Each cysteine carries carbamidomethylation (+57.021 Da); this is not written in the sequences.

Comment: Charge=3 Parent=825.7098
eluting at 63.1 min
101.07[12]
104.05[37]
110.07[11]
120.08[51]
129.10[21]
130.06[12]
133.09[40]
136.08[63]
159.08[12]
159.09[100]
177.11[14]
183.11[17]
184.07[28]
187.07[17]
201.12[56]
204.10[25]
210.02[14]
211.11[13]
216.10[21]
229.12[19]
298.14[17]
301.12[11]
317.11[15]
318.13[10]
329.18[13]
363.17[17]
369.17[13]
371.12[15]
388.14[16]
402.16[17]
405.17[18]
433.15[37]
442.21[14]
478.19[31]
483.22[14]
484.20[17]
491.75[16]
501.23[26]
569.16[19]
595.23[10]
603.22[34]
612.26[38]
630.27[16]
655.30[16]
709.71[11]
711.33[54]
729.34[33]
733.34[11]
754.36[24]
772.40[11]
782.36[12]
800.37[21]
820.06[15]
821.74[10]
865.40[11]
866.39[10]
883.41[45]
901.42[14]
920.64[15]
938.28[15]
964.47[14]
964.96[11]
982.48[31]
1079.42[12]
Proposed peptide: EVSADQVATVMWDYFSQLSNNA
Assignment confidence: 90%
Modified residues: none
Error: +0.6 ppm
Cleavages seen: 9 of 21
Organism: Homo sapiens
Fragment matches: immonium Q = 101.07, immonium M = 104.05, immonium F = 120.08, immonium Y = 136.08, immonium W = 159.09, y2-NH3 = 187.07, a2 = 201.12, y2 = 204.10, b2-H2O = 211.11, SQ internal = 216.10, b2 = 229.12, b3-H2O = 298.14, y3-NH3 = 301.12, y3 = 318.13, SQL internal = 329.18, FSQ internal = 363.17, b4-H2O = 369.17, y4-NH3 = 388.14, SADQ internal = 402.16, y4 = 405.17, MWD internal = 433.15, b5-H2O = 484.20, y5-NH3 = 501.23, b6-H2O = 612.26, b6 = 630.27, b7-H2O = 711.33, b7 = 729.34, y7 = 733.34, b8-H2O = 782.36, b8 = 800.37, b9-H2O = 883.41, b9 = 901.42, b10-H2O = 982.48

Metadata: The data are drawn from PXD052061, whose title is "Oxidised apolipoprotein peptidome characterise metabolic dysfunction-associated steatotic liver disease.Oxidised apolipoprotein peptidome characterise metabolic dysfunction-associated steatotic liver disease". Sample: Homo sapiens. Sample conditions: material: serum. The peptides under study were measured in the absence of a protease digestion step. The experiment used Q Exactive as its mass spectrometer.